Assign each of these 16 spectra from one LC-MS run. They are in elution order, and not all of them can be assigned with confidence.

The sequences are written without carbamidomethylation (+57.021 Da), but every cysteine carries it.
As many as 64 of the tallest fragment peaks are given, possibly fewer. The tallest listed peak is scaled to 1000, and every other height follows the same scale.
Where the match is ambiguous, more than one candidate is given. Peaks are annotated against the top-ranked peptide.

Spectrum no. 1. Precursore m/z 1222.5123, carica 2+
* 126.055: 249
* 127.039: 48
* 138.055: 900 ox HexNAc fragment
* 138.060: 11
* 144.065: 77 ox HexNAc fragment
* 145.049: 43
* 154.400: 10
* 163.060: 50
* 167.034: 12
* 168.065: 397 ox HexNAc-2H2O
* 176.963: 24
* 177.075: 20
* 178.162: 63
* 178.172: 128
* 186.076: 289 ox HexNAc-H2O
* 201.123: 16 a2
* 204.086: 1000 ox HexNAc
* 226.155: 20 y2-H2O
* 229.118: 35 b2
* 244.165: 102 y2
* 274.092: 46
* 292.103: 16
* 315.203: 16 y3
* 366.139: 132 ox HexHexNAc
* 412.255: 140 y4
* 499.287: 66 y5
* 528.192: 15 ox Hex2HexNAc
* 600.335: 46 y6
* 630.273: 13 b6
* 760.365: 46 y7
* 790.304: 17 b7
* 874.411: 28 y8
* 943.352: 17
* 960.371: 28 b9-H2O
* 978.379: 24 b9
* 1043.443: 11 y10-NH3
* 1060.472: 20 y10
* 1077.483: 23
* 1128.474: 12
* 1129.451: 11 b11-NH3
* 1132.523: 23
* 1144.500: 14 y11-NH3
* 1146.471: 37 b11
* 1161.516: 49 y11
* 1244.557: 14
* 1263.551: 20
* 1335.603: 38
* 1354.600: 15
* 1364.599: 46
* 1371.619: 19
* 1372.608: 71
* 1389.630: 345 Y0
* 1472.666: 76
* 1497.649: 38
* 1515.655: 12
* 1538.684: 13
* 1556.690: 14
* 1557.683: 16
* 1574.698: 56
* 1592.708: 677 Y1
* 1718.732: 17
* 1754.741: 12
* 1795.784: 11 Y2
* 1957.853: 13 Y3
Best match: VETGENCTSPAPK with an N-glycan of about 1054 Da, composition not settled 90%
Observed mass: 2443.010 Da

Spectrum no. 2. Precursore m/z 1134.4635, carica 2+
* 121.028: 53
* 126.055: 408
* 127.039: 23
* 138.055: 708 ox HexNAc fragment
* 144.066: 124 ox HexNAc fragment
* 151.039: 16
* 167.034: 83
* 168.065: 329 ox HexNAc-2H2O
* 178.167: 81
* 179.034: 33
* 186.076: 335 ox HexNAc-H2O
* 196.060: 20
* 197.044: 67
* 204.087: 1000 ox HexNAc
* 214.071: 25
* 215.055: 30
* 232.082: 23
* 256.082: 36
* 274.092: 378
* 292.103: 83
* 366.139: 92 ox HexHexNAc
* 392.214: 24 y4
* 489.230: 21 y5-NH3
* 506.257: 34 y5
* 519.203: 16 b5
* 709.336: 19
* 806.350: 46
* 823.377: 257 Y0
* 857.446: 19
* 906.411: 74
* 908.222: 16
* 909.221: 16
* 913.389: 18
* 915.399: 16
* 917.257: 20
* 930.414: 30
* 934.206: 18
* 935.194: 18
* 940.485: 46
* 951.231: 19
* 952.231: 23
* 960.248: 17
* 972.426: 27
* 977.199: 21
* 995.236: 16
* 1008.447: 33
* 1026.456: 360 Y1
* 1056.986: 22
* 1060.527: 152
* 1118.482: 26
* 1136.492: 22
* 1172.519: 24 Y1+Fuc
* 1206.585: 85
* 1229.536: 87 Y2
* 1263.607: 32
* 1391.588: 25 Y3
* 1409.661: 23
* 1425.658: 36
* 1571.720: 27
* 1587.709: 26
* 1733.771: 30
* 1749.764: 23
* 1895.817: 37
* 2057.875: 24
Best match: TSENSSAK with an N-glycan of about 1445 Da, composition not settled 90%
Observed mass: 2266.912 Da

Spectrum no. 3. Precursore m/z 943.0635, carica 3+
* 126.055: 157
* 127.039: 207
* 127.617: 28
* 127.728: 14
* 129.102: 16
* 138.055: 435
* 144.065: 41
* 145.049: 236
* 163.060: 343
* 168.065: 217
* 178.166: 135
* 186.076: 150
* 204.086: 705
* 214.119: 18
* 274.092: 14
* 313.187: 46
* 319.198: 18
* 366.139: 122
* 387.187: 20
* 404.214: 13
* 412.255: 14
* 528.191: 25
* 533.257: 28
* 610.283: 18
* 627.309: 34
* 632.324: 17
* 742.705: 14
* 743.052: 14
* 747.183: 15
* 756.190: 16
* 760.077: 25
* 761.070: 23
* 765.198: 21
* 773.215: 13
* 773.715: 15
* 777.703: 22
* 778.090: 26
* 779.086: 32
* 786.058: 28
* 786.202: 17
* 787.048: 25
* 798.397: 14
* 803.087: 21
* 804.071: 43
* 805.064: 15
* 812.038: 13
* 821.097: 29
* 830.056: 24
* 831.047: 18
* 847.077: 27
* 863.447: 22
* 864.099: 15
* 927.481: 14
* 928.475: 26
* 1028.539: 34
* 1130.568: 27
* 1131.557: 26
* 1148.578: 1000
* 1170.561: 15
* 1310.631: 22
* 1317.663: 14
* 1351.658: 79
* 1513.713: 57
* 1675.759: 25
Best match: no peptide assigned
Observed mass: 2826.169 Da

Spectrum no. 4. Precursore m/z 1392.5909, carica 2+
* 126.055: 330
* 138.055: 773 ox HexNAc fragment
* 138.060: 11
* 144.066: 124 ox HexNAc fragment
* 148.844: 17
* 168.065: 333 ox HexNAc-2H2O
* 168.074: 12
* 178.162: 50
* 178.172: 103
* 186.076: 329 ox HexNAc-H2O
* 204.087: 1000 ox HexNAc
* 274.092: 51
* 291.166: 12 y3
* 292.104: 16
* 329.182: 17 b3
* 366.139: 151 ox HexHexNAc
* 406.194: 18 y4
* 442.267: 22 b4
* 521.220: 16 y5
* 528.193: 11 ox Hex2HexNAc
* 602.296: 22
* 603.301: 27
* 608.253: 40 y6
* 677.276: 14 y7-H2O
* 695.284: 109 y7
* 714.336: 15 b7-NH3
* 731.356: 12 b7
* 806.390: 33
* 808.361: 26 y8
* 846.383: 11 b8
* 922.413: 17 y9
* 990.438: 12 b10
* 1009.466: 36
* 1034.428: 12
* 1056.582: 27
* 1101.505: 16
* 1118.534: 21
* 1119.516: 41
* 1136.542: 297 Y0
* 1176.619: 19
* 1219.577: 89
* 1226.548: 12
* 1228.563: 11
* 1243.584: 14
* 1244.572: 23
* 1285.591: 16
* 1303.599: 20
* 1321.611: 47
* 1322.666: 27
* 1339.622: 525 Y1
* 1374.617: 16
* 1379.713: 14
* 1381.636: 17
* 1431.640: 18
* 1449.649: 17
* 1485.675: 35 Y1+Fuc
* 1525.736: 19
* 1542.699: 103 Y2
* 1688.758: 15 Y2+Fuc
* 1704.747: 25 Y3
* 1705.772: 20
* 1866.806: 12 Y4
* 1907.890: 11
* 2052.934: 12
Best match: ITNISSDDSGK, glycosylated (about 1648 Da of glycan, composition uncertain) 90%
Observed mass: 2783.167 Da

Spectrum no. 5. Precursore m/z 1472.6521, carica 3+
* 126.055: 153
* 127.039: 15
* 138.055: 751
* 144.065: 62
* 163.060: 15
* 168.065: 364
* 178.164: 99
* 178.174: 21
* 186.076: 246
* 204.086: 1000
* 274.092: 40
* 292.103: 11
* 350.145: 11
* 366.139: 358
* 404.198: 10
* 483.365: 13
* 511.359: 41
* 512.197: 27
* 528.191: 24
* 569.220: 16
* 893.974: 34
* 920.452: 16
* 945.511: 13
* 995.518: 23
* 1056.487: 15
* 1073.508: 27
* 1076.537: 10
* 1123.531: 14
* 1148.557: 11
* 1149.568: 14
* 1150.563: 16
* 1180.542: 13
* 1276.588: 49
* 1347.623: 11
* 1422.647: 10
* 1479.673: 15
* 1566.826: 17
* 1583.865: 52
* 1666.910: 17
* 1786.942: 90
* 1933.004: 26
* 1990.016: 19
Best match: unknown
Observed mass: 4414.934 Da

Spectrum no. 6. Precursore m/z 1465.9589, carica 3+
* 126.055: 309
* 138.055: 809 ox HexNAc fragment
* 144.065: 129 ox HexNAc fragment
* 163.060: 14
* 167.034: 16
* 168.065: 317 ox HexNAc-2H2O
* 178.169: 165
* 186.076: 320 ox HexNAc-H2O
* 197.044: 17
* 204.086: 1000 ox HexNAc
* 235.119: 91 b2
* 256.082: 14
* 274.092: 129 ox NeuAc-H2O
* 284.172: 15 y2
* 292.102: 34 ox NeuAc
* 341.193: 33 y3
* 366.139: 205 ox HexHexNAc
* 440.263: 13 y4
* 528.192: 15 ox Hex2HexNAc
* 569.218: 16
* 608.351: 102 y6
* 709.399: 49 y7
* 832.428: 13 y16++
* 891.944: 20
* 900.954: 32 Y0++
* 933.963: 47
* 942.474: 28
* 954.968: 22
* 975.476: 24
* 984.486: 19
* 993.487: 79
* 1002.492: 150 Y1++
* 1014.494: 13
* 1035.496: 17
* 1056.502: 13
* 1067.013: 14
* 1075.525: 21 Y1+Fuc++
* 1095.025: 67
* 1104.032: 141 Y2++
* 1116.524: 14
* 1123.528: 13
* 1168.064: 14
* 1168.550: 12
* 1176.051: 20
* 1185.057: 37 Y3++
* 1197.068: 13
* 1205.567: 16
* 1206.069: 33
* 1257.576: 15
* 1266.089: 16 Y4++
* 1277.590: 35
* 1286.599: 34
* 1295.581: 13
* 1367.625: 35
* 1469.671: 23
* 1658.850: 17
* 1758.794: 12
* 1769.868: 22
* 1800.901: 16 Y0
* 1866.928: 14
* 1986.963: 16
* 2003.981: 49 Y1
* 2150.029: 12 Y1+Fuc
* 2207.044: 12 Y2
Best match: HPSDN[Glycan:HexNAc6Hex4Fuc1NeuAc2]NTNLVTPAVGHK 90%
Observed mass: 4394.855 Da

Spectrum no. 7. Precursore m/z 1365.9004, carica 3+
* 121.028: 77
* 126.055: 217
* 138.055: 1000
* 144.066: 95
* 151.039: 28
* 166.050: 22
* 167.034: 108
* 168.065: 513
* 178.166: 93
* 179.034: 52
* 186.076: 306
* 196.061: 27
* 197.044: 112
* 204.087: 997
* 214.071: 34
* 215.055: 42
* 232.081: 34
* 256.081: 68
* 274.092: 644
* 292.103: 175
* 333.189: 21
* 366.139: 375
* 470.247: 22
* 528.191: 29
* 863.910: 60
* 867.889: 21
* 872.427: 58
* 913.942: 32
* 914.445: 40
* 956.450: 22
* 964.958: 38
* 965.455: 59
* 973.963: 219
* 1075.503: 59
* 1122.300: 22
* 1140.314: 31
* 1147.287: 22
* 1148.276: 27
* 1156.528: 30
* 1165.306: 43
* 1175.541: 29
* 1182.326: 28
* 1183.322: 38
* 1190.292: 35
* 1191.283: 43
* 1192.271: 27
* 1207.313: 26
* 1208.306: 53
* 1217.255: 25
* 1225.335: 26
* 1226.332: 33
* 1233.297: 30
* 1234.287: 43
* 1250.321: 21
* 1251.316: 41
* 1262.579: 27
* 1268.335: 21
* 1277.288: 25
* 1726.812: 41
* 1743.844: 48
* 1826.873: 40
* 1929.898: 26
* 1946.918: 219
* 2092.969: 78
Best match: no peptide assigned
Observed mass: 4094.679 Da

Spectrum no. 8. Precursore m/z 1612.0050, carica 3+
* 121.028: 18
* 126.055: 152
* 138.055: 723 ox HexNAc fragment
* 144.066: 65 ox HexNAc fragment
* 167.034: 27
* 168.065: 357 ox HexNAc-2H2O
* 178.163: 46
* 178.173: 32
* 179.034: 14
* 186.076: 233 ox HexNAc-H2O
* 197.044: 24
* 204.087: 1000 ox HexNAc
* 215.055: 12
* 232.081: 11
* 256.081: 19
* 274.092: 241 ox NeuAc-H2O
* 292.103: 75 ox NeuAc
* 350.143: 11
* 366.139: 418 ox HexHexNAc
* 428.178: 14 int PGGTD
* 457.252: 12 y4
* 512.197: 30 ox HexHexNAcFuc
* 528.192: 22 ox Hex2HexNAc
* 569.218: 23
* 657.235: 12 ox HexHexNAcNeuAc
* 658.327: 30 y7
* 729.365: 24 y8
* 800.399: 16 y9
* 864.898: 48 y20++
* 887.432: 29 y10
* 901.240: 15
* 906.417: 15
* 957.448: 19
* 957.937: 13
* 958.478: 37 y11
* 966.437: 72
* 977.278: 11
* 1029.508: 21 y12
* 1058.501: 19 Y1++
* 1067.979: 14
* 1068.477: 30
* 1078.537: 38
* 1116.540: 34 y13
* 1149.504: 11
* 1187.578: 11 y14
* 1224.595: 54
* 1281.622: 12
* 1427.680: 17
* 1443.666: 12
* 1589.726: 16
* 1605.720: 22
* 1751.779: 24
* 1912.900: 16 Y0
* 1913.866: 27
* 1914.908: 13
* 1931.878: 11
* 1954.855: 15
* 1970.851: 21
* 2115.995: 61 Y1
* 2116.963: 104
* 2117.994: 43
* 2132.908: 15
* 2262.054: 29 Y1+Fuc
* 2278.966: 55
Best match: ALPGGTDNASAASAAGGSGPQR carrying about 2920 Da of N-glycan of unsettled composition, taking the precursor as the M+1 isotope peak 90%
Observed mass: 4832.993 Da

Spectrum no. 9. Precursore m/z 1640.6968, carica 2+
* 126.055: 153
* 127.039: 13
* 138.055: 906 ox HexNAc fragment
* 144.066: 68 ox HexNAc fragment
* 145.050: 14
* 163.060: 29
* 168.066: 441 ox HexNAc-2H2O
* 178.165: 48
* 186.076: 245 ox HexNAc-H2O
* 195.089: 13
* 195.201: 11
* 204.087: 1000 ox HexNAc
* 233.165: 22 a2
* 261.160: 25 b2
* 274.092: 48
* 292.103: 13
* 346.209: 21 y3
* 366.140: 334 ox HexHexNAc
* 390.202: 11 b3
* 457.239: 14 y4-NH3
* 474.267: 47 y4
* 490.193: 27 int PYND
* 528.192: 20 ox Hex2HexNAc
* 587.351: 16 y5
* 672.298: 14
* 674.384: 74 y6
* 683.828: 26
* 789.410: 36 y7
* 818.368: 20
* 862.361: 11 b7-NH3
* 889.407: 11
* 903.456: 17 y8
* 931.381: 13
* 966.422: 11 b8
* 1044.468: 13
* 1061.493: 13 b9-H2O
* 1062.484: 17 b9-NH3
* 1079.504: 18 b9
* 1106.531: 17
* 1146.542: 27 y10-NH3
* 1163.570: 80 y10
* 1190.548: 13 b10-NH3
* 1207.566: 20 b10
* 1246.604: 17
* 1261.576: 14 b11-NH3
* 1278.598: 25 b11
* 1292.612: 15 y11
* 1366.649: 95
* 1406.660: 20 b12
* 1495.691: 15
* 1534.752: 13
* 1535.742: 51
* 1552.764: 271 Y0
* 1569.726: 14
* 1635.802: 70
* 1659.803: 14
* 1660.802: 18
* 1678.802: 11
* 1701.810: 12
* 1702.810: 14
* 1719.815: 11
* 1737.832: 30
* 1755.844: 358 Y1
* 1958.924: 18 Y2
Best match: FLEPYNDSIQAQK plus an N-glycan near 1728 Da; its composition is open 90%
Observed mass: 3279.379 Da

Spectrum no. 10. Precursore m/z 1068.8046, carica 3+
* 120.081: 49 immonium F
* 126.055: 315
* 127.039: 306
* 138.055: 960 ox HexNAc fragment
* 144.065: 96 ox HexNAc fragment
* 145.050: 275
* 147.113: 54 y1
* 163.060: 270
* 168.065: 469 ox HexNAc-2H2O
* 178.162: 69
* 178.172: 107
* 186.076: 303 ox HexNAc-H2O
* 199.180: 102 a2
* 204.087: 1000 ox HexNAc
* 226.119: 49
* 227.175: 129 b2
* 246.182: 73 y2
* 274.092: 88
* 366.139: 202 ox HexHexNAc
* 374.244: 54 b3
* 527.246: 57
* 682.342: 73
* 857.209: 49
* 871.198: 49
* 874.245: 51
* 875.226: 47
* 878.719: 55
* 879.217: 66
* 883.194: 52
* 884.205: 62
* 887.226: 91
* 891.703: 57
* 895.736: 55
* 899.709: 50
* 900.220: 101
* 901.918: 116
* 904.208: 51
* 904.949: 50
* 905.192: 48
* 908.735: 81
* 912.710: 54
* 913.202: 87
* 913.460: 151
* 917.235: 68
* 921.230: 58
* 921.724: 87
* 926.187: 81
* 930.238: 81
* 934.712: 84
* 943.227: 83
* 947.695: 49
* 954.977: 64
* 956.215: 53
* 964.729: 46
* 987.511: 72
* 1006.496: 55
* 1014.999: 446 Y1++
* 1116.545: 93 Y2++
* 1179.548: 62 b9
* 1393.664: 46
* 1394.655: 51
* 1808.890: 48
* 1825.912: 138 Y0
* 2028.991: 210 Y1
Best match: LLFFDNYEHN[Glycan:HexNAc2Hex6]TSVVK 90%
Observed mass: 3203.392 Da

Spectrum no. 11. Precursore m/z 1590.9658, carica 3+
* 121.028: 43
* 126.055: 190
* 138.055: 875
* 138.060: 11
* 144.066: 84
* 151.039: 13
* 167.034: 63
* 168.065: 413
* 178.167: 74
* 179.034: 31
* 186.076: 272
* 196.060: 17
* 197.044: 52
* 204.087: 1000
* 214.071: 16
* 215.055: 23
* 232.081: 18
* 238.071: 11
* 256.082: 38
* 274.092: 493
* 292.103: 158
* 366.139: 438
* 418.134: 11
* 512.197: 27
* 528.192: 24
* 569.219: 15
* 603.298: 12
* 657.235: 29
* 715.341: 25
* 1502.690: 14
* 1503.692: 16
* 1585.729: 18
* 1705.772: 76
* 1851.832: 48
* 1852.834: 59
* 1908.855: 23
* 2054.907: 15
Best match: not identified
Observed mass: 4769.876 Da

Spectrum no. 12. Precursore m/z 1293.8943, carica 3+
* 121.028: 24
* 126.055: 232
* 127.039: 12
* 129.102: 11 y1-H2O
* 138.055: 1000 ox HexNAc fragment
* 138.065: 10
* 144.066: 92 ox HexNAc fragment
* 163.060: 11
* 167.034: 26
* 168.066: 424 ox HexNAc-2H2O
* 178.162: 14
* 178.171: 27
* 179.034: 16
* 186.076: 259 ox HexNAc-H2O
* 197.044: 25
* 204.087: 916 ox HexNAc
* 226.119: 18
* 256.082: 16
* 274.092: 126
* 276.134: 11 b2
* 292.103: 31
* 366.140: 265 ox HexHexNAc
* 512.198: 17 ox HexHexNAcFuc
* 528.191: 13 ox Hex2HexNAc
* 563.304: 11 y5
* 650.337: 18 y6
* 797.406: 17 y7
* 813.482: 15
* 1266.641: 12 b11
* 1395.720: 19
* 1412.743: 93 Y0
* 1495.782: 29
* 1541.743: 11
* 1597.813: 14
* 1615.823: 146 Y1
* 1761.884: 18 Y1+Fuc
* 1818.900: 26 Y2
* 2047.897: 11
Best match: FQLLNFSSSELK plus an N-glycan near 2467 Da; its composition is open 90%
Observed mass: 3878.661 Da

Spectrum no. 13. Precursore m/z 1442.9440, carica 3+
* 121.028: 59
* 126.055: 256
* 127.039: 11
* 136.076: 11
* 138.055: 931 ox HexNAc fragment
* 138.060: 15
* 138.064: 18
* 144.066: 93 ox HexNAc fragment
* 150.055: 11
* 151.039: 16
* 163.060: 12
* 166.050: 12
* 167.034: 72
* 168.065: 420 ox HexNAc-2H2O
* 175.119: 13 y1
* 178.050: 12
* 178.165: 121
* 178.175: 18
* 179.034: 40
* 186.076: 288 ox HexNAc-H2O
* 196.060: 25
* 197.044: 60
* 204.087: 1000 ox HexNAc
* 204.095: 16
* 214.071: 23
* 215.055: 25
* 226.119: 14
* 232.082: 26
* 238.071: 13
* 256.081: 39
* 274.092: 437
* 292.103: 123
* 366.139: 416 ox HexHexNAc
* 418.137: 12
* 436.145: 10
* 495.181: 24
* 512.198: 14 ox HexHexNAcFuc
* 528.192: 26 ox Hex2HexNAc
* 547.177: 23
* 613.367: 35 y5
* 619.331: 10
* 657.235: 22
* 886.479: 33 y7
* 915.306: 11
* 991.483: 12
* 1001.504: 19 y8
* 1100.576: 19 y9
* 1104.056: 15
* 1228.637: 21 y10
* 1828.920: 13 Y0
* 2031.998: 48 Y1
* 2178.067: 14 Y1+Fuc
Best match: SGGNATLQVDSWPVIER, glycosylated (about 2497 Da of glycan, composition uncertain), taking the precursor as the M+1 isotope peak 90%
Observed mass: 4325.810 Da

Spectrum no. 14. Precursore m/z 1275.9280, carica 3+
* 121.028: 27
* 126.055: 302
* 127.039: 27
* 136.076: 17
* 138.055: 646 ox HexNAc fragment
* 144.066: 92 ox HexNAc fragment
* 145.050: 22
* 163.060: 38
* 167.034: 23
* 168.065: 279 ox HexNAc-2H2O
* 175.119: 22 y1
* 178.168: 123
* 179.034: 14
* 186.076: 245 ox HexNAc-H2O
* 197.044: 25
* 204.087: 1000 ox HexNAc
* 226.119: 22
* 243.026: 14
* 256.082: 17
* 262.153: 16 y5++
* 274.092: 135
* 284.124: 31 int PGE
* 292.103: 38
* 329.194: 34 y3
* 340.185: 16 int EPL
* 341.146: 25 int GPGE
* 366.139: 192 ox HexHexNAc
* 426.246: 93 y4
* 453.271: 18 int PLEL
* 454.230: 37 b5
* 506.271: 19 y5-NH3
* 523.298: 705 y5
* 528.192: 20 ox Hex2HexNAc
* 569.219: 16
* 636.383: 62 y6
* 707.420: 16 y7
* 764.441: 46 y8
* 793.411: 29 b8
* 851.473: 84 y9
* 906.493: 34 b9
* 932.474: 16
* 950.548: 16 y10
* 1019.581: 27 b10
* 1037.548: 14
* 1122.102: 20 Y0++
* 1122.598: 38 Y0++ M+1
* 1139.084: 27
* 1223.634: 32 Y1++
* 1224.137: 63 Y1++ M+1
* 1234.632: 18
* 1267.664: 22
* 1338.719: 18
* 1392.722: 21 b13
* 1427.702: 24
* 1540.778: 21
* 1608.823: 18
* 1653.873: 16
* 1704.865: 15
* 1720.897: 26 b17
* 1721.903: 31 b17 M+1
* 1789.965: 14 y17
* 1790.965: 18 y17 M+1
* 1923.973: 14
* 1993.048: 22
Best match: IGPGEPLELLCNVSGALPPPGR with an N-glycan of about 1582 Da, composition not settled, taking the precursor as the M+1 isotope peak 90%
Observed mass: 3824.762 Da

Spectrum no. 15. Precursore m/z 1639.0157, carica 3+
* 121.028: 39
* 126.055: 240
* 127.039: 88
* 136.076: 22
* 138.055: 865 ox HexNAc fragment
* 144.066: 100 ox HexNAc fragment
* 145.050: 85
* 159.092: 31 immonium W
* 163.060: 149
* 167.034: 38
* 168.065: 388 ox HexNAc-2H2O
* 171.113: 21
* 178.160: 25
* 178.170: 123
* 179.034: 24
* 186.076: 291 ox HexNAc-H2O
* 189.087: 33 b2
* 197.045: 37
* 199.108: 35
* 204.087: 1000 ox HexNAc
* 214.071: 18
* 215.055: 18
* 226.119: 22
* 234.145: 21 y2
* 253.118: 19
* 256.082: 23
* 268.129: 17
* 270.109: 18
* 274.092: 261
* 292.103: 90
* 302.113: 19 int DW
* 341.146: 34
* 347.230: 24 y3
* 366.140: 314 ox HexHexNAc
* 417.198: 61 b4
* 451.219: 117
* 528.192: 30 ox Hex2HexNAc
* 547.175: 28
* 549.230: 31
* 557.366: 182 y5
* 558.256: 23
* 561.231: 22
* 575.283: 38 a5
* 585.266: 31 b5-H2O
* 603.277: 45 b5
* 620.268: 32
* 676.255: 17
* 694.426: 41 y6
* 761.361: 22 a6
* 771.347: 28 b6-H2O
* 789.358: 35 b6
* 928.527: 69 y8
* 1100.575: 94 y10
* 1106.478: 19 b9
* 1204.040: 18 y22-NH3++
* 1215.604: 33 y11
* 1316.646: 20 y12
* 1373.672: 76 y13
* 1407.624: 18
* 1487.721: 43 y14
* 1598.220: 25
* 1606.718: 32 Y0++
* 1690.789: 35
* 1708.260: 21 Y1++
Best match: TSLDWWTTDTCNMINGTDGDSFHPLISK with an N-glycan of about 1703 Da, composition not settled 90%
Observed mass: 4914.025 Da

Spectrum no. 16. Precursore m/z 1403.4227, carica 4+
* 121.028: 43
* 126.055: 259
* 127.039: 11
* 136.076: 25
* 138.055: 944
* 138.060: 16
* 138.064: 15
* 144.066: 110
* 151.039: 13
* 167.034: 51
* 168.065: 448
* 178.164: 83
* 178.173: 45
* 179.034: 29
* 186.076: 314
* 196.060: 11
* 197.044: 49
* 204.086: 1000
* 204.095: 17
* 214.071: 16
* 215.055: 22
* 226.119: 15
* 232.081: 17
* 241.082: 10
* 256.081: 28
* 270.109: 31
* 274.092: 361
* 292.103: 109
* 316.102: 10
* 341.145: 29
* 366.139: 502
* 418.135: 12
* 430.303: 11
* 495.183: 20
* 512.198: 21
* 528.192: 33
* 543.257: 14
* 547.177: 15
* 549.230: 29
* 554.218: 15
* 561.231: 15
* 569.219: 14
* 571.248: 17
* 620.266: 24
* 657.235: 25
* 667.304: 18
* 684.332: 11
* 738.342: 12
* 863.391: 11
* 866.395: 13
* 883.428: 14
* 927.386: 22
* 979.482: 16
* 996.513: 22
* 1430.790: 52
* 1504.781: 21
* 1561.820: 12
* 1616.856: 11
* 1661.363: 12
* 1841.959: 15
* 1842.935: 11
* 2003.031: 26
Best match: unidentified
Observed mass: 5609.662 Da

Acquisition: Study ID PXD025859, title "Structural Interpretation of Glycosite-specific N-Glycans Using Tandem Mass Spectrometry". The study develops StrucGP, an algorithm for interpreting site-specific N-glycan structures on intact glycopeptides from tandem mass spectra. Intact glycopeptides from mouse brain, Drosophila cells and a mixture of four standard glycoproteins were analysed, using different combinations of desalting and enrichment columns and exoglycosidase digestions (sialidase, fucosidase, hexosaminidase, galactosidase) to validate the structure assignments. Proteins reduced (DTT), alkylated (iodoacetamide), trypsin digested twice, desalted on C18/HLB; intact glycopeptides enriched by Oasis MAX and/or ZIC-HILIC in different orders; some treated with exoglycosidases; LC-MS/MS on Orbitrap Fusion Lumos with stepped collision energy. The sample: organism: Mus musculus; material: brain; treatment: untreated; extract: C18 desalting, MAX then HILIC glycopeptide enrichment. Proteolytic enzyme: trypsin. Mass spectrometer Orbitrap Fusion Lumos, fragmentation HCD.